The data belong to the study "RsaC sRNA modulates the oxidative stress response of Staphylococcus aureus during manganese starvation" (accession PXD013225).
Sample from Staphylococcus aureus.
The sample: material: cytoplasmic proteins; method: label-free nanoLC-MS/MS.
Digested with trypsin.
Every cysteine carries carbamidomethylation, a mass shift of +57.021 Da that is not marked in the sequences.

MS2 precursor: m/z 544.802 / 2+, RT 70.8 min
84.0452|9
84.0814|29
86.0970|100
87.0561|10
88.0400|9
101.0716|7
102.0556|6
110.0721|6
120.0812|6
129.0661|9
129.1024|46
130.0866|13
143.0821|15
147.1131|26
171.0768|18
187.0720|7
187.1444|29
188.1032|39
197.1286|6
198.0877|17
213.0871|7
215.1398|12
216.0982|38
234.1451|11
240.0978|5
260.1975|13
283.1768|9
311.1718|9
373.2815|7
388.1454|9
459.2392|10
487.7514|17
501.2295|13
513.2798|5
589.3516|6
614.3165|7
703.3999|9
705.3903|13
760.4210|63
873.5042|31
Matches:
- NTLGNTDIIK, 99%
Chemical formula: C46H81N13O17
Organism: Staphylococcus aureus
Measured neutral mass: 1087.589 Da
Assignments: {"imm. K-NH3": 84.0814, "imm. L/I": 86.0970, "a1": 87.0561, "imm. D": 88.0400, "y1-H2O": 129.1024, "y1-NH3": 130.0866, "y1": 147.1131, "internal TL-CO": 187.1444, "a2": 188.1032, "internal TL-H2O": 197.1286, "b2-H2O": 198.0877, "internal TL": 215.1398, "b2": 216.0982, "y2": 260.1975, "b3-H2O": 311.1718, "y3": 373.2815, "internal GNTD": 388.1454, "y5": 589.3516, "y6": 703.3999, "y7": 760.4210, "y8": 873.5042}